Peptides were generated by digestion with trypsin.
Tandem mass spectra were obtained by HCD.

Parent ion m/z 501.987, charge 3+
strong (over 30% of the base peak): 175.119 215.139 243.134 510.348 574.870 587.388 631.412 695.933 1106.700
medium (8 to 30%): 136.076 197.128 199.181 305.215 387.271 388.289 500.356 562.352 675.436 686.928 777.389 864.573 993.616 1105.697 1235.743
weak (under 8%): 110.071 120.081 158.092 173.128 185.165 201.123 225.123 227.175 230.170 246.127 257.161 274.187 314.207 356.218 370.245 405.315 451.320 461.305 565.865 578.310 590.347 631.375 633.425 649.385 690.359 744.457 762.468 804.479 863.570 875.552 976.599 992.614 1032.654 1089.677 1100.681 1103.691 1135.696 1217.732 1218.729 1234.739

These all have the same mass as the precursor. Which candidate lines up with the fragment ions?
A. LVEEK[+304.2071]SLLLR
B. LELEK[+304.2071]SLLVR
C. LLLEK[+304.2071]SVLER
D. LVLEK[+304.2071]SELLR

B, i.e. LELEK[+304.2071]SLLVR. b and y ions matched: 2 for A, 11 for B, 3 for C and 2 for D.

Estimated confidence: 99%
Explained peaks: 158.092 (y1-NH3), 173.128 (int SL-CO), 175.119 (y1), 199.181 (int LL-CO), 201.123 (int SL), 215.139 (a2), 225.123 (b2-H2O), 227.175 (int LL), 243.134 (b2), 257.161 (y2-NH3), 274.187 (y2), 305.215 (whole tag), 314.207 (int SLL), 356.218 (b3), 370.245 (y3-NH3), 387.271 (y3), 500.356 (y4), 510.348 (y6++), 562.352 (int EK[+304.2071]), 565.865 (y7-H2O++), 574.870 (y7++), 587.388 (y5), 631.375 (int EK[+304.2071]S-H2O), 631.412 (y8++), 633.425 (int K[+304.2071]SL), 649.385 (int EK[+304.2071]S), 675.436 (int LEK[+304.2071]), 686.928 (y9-H2O++), 695.933 (y9++), 762.468 (int LEK[+304.2071]S), 804.479 (int ELEK[+304.2071])